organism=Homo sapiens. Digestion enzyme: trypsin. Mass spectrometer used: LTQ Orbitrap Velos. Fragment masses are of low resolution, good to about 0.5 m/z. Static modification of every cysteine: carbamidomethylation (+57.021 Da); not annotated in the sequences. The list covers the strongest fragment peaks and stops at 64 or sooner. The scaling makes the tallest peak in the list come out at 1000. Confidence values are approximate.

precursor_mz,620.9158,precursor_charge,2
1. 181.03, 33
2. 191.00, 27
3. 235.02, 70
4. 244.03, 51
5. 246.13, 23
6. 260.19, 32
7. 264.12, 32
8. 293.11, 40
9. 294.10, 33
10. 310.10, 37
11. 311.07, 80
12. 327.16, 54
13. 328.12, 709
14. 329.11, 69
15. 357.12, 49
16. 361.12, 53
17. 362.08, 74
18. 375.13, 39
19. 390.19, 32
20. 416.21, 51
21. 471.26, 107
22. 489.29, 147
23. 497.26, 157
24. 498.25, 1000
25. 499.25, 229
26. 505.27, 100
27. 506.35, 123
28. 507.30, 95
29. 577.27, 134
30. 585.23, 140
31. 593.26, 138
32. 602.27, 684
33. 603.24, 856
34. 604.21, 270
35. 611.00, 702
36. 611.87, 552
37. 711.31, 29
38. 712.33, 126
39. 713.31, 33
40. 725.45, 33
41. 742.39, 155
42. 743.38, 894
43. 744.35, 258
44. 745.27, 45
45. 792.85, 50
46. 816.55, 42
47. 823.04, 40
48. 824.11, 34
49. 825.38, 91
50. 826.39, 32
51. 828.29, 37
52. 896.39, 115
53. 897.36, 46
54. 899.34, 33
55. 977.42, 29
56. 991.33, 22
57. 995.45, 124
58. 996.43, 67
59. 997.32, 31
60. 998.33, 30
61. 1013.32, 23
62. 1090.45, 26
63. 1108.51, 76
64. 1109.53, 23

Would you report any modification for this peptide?
Yes. Modification entry: a SILAC label on K1 and a SILAC label on K11.

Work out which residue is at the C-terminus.
It is lysine (K).

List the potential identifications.
#1 K(+4.03)LVAIVDPHIK(+4.03)	99%

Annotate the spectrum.
y4 at 498.25 | b7 at 743.38 | b3-NH3 at 328.12 | b7 isotope at 744.35 | y4 isotope at 499.25 | b9 2+ or y9-H2O 2+ at 489.29 | y6 at 712.33 | y9 at 995.45 | y8 at 896.39 | y7 at 825.38 | y10 at 1108.51 | y9 isotope at 996.43 | b3-H2O at 327.16 | b4 at 416.21 | y8 isotope at 897.36 | y6 isotope at 713.31 | b7-H2O at 725.45 | y2 at 264.12 | y7 isotope at 826.39 | y10 isotope at 1109.53

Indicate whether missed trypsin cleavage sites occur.
No site was missed.